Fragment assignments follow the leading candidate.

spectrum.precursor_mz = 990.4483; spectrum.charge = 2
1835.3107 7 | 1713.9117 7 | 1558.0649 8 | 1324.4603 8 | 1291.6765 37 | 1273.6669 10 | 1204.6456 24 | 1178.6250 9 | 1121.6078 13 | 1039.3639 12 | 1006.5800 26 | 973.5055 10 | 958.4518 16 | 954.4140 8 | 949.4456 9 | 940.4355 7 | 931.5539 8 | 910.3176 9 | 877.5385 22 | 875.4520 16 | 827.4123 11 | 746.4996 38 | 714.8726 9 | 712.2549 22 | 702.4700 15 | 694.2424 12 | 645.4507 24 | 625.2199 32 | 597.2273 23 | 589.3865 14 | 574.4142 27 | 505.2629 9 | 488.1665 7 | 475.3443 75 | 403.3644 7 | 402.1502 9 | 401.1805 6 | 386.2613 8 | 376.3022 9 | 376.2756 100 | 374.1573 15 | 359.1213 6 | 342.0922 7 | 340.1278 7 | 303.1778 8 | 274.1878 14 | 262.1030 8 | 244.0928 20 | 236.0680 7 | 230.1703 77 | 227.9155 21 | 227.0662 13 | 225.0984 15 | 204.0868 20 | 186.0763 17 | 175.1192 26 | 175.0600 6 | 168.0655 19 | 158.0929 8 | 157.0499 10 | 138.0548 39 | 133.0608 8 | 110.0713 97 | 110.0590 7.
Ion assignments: 376.2756 (y1) | 110.0713 (H immonium) | 230.1703 (cleaved tag) | 475.3443 (y2) | 746.4996 (y5) | 1291.6765 (y10-CH4SO) | 625.2199 (b5) | 574.4142 (y3) | 1006.5800 (y7) | 645.4507 (y4) | 1204.6456 (y9-CH4SO) | 597.2273 (a5) | 877.5385 (y6) | 712.2549 (b6) | 244.0928 (internal DQ) | 958.4518 (prec-CH4SO++) | 225.0984 (internal HS) | 227.0662 (b2-H2O) | 1121.6078 (y8) | 694.2424 (b6-H2O) | 1039.3639 (b9-CH4SO) | 910.3176 (b8-CH4SO) | 340.1278 (internal DHS) | 488.1665 (b4) | 359.1213 (internal DQD)
Peptide: [+42.0106]-SDQDHSM[+15.9949]DEMTAVVK[+229.1629]
Chance of being right: 0.99
Modified residues: acetylation on the N-terminus, oxidation on M7 and a TMT 6/10/11-plex tag on K15 | Formula: C77[13C]4H131N20[15N]O32S2 | Calculated monoisotopic mass: 1978.8815 Da | Error: +0.3 ppm | Intensity explained: 63% | Cleavages seen: 11 of 14 | From protein: Transcription factor Sp1 (SP1, P08047) | Taxon: Homo sapiens | Precursor neutral mass: 1978.882 Da | Residues the ladder does not order: S1-D4

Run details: The material is from Homo sapiens. Experimental condition: strain: HEK293; material: cell lysate; treatment: anti-myc co-immunoprecipitation (PMP22 bait); extract: anti-myc immunoprecipitate; method: TMT 6-plex, MudPIT LC-MS/MS. Digested with trypsin. For these spectra the fragmentation method was HCD.